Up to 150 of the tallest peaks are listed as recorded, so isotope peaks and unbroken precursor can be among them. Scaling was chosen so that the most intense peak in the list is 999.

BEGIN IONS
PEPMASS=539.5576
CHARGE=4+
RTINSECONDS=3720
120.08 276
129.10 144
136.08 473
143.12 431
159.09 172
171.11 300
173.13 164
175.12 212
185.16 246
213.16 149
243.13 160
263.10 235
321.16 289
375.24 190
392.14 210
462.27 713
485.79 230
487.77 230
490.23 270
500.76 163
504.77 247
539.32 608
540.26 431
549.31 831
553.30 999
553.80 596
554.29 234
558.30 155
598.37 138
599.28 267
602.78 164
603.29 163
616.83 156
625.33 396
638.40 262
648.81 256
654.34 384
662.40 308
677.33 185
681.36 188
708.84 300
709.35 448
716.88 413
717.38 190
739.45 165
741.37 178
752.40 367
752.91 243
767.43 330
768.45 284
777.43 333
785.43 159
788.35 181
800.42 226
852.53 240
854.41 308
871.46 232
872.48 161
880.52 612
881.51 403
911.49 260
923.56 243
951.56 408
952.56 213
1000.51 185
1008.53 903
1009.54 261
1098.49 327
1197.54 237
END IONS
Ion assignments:
m/z 129.10: y1-H2O
m/z 143.12: a2
m/z 171.11: b2
m/z 321.16: y2
m/z 504.77: y9(2+)
m/z 553.30: y10(2+)
m/z 553.80: y10(2+) M+1
m/z 654.34: y5
m/z 739.45: b7
m/z 741.37: y6
m/z 911.49: y8
m/z 1008.53: y9
m/z 1009.54: y9 M+1
Match: VALEGLRPTIPPGISPHVC[Propionamide]K (tentative)
Measured neutral mass: 2154.201 Da

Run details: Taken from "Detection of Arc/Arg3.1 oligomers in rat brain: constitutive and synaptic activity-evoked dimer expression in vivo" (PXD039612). This one is from Rattus norvegicus. Digestion protease: trypsin. Instrument: Orbitrap Exploris 480 (fragmentation by HCD).